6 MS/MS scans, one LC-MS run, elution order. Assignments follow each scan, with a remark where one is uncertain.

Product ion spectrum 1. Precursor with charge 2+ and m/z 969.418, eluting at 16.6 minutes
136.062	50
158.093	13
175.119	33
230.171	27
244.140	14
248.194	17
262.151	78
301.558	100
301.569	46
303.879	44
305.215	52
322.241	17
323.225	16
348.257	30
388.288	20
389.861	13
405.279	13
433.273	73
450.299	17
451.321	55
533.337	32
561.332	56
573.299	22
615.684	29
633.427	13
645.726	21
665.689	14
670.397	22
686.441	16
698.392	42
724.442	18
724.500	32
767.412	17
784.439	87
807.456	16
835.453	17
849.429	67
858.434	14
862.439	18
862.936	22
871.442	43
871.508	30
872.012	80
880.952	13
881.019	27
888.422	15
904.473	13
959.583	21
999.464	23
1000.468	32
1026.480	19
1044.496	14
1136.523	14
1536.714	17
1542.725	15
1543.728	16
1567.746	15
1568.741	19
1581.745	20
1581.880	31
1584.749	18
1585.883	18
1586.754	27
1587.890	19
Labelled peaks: 175.119 is y1 +R | 262.151 is y2 +S | 433.273 is b1 +[TMTpro]-Q | 561.332 is b2 +Q | 698.392 is b3 +H | 835.453 is b4 +H | 158.093 is y1-NH3 | 244.140 is y2-H2O | 573.299 is y5-H3PO4 | 904.473 is b5-H3PO4 | 405.279 is a1 | 533.337 is a2 | 670.397 is a3 | 807.456 is a4 | 305.215 is whole tag
Putative peptide: [TMTpro]-QQHHS[Phospho]YTS[Phospho]LESR as its M+1 isotope
ID confidence: 0.30
Also possible: [TMTpro]-QQHHS[Phospho]YTSLES[Phospho]R as its M+1 isotope [0.25]; [TMTpro]-QQHHS[Phospho]Y[Phospho]TSLESR as its M+1 isotope [0.10]; [TMTpro]-QQHHSYT[Phospho]S[Phospho]LESR as its M+1 isotope [0.05]
The doubt is over which residue is modified.

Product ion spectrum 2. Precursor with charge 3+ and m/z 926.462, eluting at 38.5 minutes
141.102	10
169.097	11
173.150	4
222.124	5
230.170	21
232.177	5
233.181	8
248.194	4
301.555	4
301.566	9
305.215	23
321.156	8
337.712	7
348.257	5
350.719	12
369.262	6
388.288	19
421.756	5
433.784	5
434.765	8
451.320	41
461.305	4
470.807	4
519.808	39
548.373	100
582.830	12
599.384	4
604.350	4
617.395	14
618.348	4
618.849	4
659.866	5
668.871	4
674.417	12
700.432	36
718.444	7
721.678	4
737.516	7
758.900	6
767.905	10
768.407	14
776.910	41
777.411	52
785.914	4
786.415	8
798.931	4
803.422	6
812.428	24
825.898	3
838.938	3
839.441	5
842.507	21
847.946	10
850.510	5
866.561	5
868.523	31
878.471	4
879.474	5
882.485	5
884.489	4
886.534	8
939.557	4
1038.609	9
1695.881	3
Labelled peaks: 451.320 is y1 +K[TMTpro] | 548.373 is y2 +P | 737.516 is b1 +[TMTpro]-K[TMTpro] | 369.262 is b1^2 | 866.561 is b2 +E | 433.784 is b2^2 | 1038.609 is b4 +GD | 519.808 is b4^2 | 825.898 is b10^2 | 617.395 is y3-H3PO4 | 718.444 is y4-H3PO4 | 886.534 is y6-H3PO4 | 582.830 is b6-H3PO4^2 | 618.348 is b7-H3PO4^2 | 668.871 is b8-H3PO4^2 | 776.910 is b10-H3PO4^2 | 812.428 is b11-H3PO4^2 | 847.946 is b12-H3PO4^2 | 141.102 is AP-CO internal | 169.097 is AP internal | 305.215 is whole tag | 618.849 is b7-H3PO4^2+i | 777.411 is b10-H3PO4^2+i
Putative peptide: [TMTpro]-K[TMTpro]EGDGS[Phospho]ATTDAAPATS[Phospho]PK[TMTpro] as its M+1 isotope
ID confidence: 0.65

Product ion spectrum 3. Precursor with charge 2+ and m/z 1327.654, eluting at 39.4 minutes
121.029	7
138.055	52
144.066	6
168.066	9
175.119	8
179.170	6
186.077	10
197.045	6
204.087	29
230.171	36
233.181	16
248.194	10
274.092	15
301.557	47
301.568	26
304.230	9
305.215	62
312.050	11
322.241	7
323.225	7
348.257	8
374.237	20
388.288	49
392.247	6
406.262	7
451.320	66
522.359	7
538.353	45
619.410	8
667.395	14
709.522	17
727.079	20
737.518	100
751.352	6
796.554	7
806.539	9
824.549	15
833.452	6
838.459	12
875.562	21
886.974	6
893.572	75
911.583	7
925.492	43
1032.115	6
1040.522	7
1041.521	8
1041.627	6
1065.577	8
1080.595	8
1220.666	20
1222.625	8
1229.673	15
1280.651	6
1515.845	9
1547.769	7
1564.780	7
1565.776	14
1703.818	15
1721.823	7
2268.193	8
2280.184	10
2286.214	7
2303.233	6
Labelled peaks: 451.320 is y1 +K[TMTpro] | 538.353 is y2 +S | 667.395 is y3 +E | 838.459 is y5 +GN | 925.492 is y6 +S | 1040.522 is y7 +D | 737.518 is b1 +[TMTpro]-K[TMTpro] | 824.549 is b2 +S | 1222.625 is y9-H3PO4 | 1564.780 is y13-H3PO4 | 806.539 is b2-H2O | 893.572 is b3-H3PO4 | 709.522 is a1 | 796.554 is a2 | 305.215 is whole tag | 1041.521 is y7+i | 1565.776 is y13-H3PO4+i
Putative peptide: [TMTpro]-K[TMTpro]SS[Phospho]PSTGS[Phospho]LDSGNESK[TMTpro] as its M+1 isotope
ID confidence: 0.65
Also possible: [TMTpro]-K[TMTpro]SSPS[Phospho]TGS[Phospho]LDSGNESK[TMTpro] as its M+1 isotope [0.10]; [TMTpro]-K[TMTpro]SS[Phospho]PST[Phospho]GSLDSGNESK[TMTpro] as its M+1 isotope [0.10]; [TMTpro]-K[TMTpro]SS[Phospho]PS[Phospho]TGSLDSGNESK[TMTpro] as its M+1 isotope [0.10]
The doubt is over which residue is modified.

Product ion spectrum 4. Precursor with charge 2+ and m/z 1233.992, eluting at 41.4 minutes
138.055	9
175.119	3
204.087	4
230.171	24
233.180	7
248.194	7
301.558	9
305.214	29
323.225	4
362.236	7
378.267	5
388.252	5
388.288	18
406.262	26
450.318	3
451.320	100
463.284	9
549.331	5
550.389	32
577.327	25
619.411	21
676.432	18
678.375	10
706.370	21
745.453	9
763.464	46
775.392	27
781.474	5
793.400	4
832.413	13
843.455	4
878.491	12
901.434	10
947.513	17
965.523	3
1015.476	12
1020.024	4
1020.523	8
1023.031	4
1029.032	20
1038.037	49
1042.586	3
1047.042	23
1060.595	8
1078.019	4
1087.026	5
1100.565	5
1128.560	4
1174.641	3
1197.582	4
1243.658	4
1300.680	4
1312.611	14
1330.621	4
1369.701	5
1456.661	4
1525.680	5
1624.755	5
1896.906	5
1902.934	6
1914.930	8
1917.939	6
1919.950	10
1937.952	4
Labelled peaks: 451.320 is y1 +K[TMTpro] | 550.389 is y2 +V | 406.262 is b1 +[TMTpro]-T | 463.284 is b2 +G | 577.327 is b3 +N | 706.370 is b4 +E | 619.411 is y3-H3PO4 | 676.432 is y4-H3PO4 | 763.464 is y5-H3PO4 | 878.491 is y6-H3PO4 | 775.392 is b5-H3PO4 | 832.413 is b6-H3PO4 | 378.267 is a1 | 549.331 is a3 | 678.375 is a4 | 305.214 is whole tag
Putative peptide: [TMTpro]-TGNES[Phospho]GS[Phospho]NLS[Phospho]DSGS[Phospho]VK[TMTpro]
ID confidence: 0.95
PTMs: a TMTpro tag on the N-terminus, phosphorylation on S5, phosphorylation on S7, phosphorylation on S10, phosphorylation on S14 and a TMTpro tag on K16
Calculated mass: 2465.9652 Da
Bonds covered: 6 of 15

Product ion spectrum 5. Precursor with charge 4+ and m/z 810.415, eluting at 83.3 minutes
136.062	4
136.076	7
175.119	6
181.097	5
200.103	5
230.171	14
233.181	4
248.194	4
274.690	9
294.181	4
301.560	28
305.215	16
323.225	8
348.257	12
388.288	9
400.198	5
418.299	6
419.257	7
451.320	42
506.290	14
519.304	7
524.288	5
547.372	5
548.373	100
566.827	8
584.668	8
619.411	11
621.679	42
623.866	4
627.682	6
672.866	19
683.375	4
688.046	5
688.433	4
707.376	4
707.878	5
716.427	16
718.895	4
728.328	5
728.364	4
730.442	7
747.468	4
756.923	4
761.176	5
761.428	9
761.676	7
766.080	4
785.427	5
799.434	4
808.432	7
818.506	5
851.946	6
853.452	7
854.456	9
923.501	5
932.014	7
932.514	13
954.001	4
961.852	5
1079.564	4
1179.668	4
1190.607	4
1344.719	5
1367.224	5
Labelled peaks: 451.320 is y1 +K[TMTpro] | 548.373 is y2 +P | 274.690 is y2^2 | 619.411 is y3 +A | 747.468 is y4 +Q | 818.506 is y5 +A | 1179.668 is y8 +PTY | 419.257 is b1 +[TMTpro]-N | 506.290 is b2 +S | 716.427 is b4 +PL | 566.827 is b7^2 +PYR | 1344.719 is b9 +PD | 672.866 is b9^2 | 730.442 is y4-NH3 | 707.376 is b10-H3PO4^2 | 785.427 is b11-H3PO4^2 | 688.433 is a4 | 200.103 is AQ internal | 136.076 is Imm-Y | 305.215 is whole tag | 707.878 is b10-H3PO4^2+i
Putative peptide: [TMTpro]-NSPLPYRPDS[Phospho]RPLT[Phospho]PTYAQAPK[TMTpro] as its M+1 isotope
ID confidence: 0.95
PTMs: a TMTpro tag on the N-terminus, phosphorylation on S10, phosphorylation on T14 and a TMTpro tag on K22
Calculated mass: 3236.6282 Da
Bonds covered: 11 of 21
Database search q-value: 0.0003

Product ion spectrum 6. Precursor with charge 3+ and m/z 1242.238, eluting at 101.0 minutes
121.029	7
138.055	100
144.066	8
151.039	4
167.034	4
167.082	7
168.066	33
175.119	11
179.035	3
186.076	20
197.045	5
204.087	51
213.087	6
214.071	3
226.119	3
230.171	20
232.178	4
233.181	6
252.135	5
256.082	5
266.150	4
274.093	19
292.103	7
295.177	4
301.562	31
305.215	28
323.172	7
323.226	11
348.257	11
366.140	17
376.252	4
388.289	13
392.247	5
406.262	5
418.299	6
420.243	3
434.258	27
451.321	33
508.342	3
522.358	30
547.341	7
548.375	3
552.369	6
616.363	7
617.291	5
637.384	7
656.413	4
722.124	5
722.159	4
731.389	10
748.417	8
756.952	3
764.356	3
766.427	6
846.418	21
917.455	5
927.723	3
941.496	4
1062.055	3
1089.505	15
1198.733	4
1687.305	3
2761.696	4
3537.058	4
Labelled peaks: 451.321 is y1 +K[TMTpro] | 522.358 is y2 +A | 637.384 is y3 +D | 766.427 is y4 +E | 1198.733 is y5 +K[TMTpro] | 656.413 is y6^2 +I | 434.258 is b1 +[TMTpro]-E | 547.341 is b2 +L | 748.417 is y4-H2O | 941.496 is y11-NH3^2 | 616.363 is b3-H3PO4 | 731.389 is b4-H3PO4 | 846.418 is b5-H3PO4 | 917.455 is b6-H3PO4 | 1089.505 is b8-H3PO4 | 406.262 is a1 | 305.215 is whole tag
Putative peptide: [TMTpro]-ELS[Phospho]DDAGDVT[Phospho]NDEEEEAEIK[TMTpro]EDAK[TMTpro] as its M+1 isotope
ID confidence: 0.95
PTMs: a TMTpro tag on the N-terminus, phosphorylation on S3, phosphorylation on T10, a TMTpro tag on K20 and a TMTpro tag on K24
Calculated mass: 3722.6794 Da
Bonds covered: 8 of 23
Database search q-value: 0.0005

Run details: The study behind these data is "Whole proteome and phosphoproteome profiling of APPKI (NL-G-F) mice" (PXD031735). Sample origin: Mus musculus. Brain proteome and phosphoproteome of APP knock-in (NL-G-F) mice were profiled with TMT labelling and compared with wild type controls to understand molecular changes in amyloid pathology. Conditions of this sample: material: brain. The peptides result from digestion with trypsin. Instrument: Q Exactive HF, HCD.